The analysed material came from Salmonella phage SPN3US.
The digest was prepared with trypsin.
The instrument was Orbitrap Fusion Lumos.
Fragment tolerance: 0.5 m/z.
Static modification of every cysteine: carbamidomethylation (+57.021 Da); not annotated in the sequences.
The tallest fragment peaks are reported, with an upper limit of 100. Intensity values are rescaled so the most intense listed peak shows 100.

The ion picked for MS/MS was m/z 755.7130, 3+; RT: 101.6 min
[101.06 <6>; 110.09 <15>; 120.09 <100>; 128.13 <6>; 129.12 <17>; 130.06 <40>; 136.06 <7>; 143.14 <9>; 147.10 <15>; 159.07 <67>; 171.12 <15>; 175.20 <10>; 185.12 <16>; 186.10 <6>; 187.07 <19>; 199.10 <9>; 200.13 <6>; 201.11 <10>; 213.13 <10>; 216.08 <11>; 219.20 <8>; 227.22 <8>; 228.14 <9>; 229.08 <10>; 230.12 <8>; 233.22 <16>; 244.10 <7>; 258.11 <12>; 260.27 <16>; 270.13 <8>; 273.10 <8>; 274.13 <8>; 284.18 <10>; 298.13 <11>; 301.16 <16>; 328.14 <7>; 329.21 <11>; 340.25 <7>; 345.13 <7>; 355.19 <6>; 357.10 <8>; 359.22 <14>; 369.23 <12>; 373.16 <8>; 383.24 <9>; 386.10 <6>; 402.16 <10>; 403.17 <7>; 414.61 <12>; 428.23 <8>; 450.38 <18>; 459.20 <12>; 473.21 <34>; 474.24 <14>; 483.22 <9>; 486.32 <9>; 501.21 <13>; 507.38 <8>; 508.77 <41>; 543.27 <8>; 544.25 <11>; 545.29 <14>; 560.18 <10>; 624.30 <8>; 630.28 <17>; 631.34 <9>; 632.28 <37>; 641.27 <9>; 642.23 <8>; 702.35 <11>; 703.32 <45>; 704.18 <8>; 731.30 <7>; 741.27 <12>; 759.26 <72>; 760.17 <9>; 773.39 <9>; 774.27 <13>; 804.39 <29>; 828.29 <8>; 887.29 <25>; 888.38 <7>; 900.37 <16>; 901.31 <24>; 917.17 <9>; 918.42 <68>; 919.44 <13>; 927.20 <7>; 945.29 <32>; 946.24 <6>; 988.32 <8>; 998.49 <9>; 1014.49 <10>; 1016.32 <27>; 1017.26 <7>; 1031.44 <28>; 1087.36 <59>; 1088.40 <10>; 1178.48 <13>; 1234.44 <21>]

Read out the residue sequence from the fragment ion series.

The precursor ion (m/z 755.7130, charge 3+) has a neutral mass of 2264.117 Da.

Take water plus a proton (19.018) as the start and read the y series from the C-terminus:
y1 147.10: +128.08 = K/Q
y3 359.22: +212.12 = perhaps D + P, or L/I + V (order unknown)
y4 474.24: +115.02 = D
y5 545.29: +71.05 = A
y6 632.28: +86.99 = S
y7 703.32: +71.04 = A
y8 804.39: +101.07 = T
y9 918.42: +114.03 = N
y10 1031.44: +113.02 = L/I
y11 1178.48: +147.04 = F
From the end of the y ladder to the whole peptide (MH+): 1086.64 = a gap, left open

b series, reading in from the N-terminus, initial value a proton (1.007):
b ion 402.16: +401.15 = a gap, left open
b ion 501.21: +99.05 = V
b ion 630.28: +129.07 = E
b ion 759.26: +128.98 = E
b ion 945.29: +186.03 = W
b ion 1016.32: +71.03 = A
b ion 1087.36: +71.04 = A
b ion 1234.44: +147.08 = F

The steps fix [401.15 Da]VEEWAAFLNTASAD[212.12 Da](K/Q), where a mass stands for residues that they leave open. L = Leu or Ile.

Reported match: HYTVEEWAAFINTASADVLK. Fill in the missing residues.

Gap 401.15 -> HYT (401.170)
Gap 212.12 -> VL (212.152)
Total: 2264.111 Da calculated, 2264.117 Da from the precursor.

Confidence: 0.99
Fragment ions: [(110.09, "imm H"), (120.09, "imm F"), (136.06, "imm Y"), (147.10, "y1"), (159.07, "imm W"), (359.22, "y3"), (402.16, "b3"), (473.21, "b7(2+) or a4"), (474.24, "y4"), (501.21, "b4"), (507.38, "y10-H2O(2+)"), (508.77, "b8(2+)"), (544.25, "b9(2+)"), (545.29, "y5"), (630.28, "b5"), (631.34, "b5 M+1"), (632.28, "y6"), (703.32, "y7"), (704.18, "y7 M+1"), (741.27, "b6-H2O"), (759.26, "b6"), (760.17, "b6 M+1"), (804.39, "y8"), (900.37, "y9-H2O"), (918.42, "y9"), (919.44, "y9 M+1"), (945.29, "b7"), (946.24, "b7 M+1"), (1014.49, "y10-NH3"), (1016.32, "b8"), (1017.26, "b8 M+1"), (1031.44, "y10"), (1087.36, "b9"), (1088.40, "b9 M+1"), (1178.48, "y11"), (1234.44, "b10")]